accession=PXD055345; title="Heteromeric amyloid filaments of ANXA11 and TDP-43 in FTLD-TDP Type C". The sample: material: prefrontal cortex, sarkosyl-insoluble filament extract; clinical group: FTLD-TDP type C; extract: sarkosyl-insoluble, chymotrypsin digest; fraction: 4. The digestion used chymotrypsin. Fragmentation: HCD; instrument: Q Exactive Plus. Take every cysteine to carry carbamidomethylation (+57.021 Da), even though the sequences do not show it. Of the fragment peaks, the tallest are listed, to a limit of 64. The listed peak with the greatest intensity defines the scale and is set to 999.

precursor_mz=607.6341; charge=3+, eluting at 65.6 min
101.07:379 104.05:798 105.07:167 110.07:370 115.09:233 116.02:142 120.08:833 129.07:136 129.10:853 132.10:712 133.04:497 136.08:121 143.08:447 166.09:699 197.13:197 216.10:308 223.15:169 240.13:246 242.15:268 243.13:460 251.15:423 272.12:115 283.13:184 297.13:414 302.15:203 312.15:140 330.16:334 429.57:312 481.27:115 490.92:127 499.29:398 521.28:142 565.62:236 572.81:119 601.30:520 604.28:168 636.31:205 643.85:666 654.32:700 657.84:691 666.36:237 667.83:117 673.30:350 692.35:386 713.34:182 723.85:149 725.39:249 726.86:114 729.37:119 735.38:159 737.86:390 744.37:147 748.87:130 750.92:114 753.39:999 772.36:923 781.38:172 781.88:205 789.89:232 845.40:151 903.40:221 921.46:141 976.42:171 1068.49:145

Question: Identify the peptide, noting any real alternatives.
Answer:
#1 AAEKVTEGVRCICSQL, probability 0.90

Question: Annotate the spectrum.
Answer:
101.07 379 Imm-Q
104.05 798 unassigned
105.07 167 unassigned
110.07 370 unassigned
115.09 233 a(2)
116.02 142 unassigned
120.08 833 unassigned
129.07 136 unassigned
129.10 853 unassigned
132.10 712 y(1)
133.04 497 Imm-C(cam)
136.08 121 unassigned
143.08 447 b(2)
166.09 699 unassigned
197.13 197 unassigned
216.10 308 unassigned
223.15 169 unassigned
240.13 246 unassigned
242.15 268 y(2)-18
243.13 460 y(2)-17
251.15 423 unassigned
272.12 115 b(3)
283.13 184 unassigned
297.13 414 unassigned
302.15 203 unassigned
312.15 140 unassigned
330.16 334 y(3)-17
429.57 312 unassigned
481.27 115 b(5)-18
490.92 127 unassigned
499.29 398 b(5)
521.28 142 b(10)(2+)
565.62 236 unassigned
572.81 119 unassigned
601.30 520 b(11)(2+)
604.28 168 unassigned
636.31 205 unassigned
643.85 666 unassigned
654.32 700 unassigned
657.84 691 b(12)(2+)
666.36 237 unassigned
667.83 117 unassigned
673.30 350 unassigned
692.35 386 unassigned
713.34 182 unassigned
723.85 149 unassigned
725.39 249 unassigned
726.86 114 unassigned
729.37 119 unassigned
735.38 159 unassigned
737.86 390 b(13)(2+)
744.37 147 unassigned
748.87 130 unassigned
750.92 114 unassigned
753.39 999 unassigned
772.36 923 b(14)-18(2+)
781.38 172 b(14)(2+)
781.88 205 b(14)(2+) 13C
789.89 232 unassigned
845.40 151 b(15)(2+)
903.40 221 unassigned
921.46 141 unassigned
976.42 171 unassigned
1068.49 145 unassigned

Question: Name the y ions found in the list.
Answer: y1.

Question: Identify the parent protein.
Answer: Secernin-1 (SCRN1, Q12765), residues 176 to 191.